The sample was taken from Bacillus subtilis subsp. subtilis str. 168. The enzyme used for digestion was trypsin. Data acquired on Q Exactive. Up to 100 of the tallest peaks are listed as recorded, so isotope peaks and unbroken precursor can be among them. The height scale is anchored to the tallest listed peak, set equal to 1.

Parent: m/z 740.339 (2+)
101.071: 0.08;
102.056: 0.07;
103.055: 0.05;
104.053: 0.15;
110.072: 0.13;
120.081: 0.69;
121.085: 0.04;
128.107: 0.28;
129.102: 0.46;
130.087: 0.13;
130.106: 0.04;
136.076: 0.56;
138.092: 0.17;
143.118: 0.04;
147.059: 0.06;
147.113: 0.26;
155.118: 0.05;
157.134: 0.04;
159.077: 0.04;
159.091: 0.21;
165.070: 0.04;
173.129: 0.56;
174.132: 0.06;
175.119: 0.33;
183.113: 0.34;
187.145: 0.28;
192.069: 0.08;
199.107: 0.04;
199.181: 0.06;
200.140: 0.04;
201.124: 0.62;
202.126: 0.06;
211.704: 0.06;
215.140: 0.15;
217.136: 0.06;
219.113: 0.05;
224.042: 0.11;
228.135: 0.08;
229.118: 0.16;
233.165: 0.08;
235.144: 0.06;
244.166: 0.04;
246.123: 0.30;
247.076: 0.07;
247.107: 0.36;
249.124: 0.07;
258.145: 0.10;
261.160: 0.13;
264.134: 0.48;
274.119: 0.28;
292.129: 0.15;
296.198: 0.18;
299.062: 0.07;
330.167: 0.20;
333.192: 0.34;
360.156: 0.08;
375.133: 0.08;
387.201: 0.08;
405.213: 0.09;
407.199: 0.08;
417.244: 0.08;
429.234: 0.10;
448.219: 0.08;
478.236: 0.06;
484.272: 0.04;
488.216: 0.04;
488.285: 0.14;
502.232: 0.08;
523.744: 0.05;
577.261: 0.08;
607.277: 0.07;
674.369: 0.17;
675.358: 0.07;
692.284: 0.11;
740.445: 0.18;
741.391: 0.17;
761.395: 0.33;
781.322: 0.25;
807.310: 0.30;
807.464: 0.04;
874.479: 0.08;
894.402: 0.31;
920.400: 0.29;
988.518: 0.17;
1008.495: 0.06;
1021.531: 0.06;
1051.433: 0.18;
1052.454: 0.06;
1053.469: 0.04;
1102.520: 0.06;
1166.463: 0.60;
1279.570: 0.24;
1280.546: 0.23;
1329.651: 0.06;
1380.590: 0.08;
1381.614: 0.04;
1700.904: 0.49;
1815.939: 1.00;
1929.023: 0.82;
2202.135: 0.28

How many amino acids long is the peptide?
It has 12 residues.

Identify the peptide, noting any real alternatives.
1. VTLDMLDDEDWK [99%]

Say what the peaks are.
201.124	b2+
1166.463	y9+
173.129	a2+
129.102	y1-H2O+
333.192	y2+
183.113	b2-H2O+
807.310	y6+
920.400	y7+
147.113	y1+
1279.570	y10+
159.091	W immonium
330.167	int(TLD)
296.198	b3-H2O+
1051.433	y8+
104.053	M immonium
130.087	y1-NH3+
692.284	y5+
429.234	b4+
1380.590	y11+
577.261	y4+
448.219	y3+
360.156	int(LDM)
102.056	E immonium
202.126	b2+ isotope
174.132	a2+ isotope
130.106	y1-H2O+ isotope

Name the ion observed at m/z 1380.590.
Ion y11+ is the peak at m/z 1380.590: the last 11 residues (TLDMLDDEDWK), charge 1+.

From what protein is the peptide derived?
Uncharacterized protein YpgR (ypgR, P54169), residues 210 to 221.

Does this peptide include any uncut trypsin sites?
None were missed.